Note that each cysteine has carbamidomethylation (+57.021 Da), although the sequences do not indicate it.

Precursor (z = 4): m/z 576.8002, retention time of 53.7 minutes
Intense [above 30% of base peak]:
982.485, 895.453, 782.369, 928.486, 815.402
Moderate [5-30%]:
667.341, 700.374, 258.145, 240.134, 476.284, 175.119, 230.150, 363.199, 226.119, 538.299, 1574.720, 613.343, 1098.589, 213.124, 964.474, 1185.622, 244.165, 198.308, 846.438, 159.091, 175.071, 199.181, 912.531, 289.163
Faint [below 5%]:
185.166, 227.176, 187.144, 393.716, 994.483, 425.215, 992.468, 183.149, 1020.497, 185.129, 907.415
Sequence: SSPQDKYTLVSGIIDSHISTR, probability 0.99
Chemical formula: C99H162N28O35
Theoretical neutral mass: 2303.1757 Da
Precursor mass error: -1.8 ppm
Bond coverage: 12 of 20
From protein: Calcium-transporting ATPase (A0A5K4FAG2)
Organism: Schistosoma mansoni
Order not fixed by the main ion series: P3-T8, G12-I13, S19-T20
Assignments:
- y1 +R, 175.119
- y3 +ST, 363.199
- y4 +I, 476.284
- y5 +H, 613.343
- y6 +S, 700.374
- y7 +D, 815.402
- y8 +I, 928.486
- y10 +GI, 1098.589
- y11 +S, 1185.622
- b2 +SS, 175.071
- b8, 907.415
- b9 +L, 1020.497
- int SGI-18, 240.134
- int SGI, 258.145
- int SHIS, 425.215

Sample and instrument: The analysed material came from Schistosoma mansoni. The sample: material: esophageal fragment; time: adult, 45 days after mouse infection. Digestion: trypsin.